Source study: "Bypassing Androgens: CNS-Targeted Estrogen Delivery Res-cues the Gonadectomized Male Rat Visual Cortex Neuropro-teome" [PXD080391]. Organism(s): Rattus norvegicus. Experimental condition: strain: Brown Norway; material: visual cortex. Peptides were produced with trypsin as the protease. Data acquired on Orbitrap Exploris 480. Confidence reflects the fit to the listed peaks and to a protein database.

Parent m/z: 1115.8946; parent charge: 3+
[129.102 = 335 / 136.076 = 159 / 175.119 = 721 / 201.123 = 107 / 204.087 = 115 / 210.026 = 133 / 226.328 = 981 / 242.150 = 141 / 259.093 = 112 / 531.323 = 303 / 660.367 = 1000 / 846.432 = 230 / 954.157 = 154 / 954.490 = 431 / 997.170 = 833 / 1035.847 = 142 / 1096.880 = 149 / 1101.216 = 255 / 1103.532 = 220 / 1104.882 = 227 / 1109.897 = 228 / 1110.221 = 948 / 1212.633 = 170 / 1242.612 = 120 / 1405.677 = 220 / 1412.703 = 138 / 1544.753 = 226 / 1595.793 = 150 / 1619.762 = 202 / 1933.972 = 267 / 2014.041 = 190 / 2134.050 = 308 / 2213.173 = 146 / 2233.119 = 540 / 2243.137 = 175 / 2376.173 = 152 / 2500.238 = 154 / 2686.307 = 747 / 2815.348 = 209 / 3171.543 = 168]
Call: LQDETNLRLEAENNLAVYRQEADEATLAR - good
Error: +0.7 ppm
Intensity explained: 61%
From protein: Glial fibrillary acidic protein (Gfap, P47819)
Location: 153-181
Species: Rattus norvegicus
Neutral mass: 3344.662 Da
Assignments:
175.119: y1+
531.323: y5+
660.367: y6+
846.432: y8+
1103.532: y10+
1933.972: y17+
2134.050: y19+
2376.173: y21+
997.170: y26+++
242.150: b2+
1412.703: b12+
2243.137: b19+
2500.238: b21+
2686.307: b23+
2815.348: b24+
3171.543: b28+
1242.612: y11-NH3+
1405.677: y12-NH3+
1109.897: precursor-H2O+++
1110.221: precursor-NH3+++
136.076: immonium Y